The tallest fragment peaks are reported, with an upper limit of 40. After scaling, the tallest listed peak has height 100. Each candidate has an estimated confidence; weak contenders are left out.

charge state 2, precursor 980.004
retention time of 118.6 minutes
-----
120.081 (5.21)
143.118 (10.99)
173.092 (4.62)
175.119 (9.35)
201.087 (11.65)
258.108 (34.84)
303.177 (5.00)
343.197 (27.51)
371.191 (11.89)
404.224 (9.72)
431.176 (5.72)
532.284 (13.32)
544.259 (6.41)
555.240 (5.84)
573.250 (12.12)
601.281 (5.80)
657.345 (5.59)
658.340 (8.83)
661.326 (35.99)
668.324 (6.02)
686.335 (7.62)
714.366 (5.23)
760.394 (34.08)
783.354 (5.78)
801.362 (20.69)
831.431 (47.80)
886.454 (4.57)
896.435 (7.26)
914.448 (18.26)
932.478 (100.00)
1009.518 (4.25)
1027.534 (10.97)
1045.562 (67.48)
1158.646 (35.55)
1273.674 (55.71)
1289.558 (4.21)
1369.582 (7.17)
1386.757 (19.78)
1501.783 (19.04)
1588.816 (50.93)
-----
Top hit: AEGISDLDLLTAVEQTQR
Probability: 99%
Modifications: none
Theoretical neutral mass: 1957.9956 Da
Explained intensity: 93%
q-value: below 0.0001
Residues whose order the peaks leave open: A1-E2
Fragment annotation: {"y1 +R": 175.119, "y2 +Q": 303.177, "y3 +T": 404.224, "y4 +Q": 532.284, "y5 +E": 661.326, "y6 +V": 760.394, "y7 +A": 831.431, "y8 +T": 932.478, "y9 +L": 1045.562, "y10 +L": 1158.646, "y11 +D": 1273.674, "y12 +L": 1386.757, "y13 +D": 1501.783, "y14 +S": 1588.816, "b2 +AE": 201.087, "b3 +G": 258.108, "b4 +I": 371.191, "b6 +SD": 573.250, "b7 +L": 686.335, "b8 +D": 801.362, "b9 +L": 914.448, "b10 +L": 1027.534, "b6-H2O": 555.240, "b7-H2O": 668.324, "b8-H2O": 783.354, "b9-H2O": 896.435, "b10-H2O": 1009.518, "a2": 173.092, "a4": 343.197, "a7": 658.340, "a9": 886.454, "internal SDLD": 431.176}

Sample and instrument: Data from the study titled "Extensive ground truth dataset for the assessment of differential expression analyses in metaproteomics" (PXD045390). Proteins were subjected to digestion with trypsin. Recorded with HCD fragmentation (instrument: Orbitrap Exploris 480).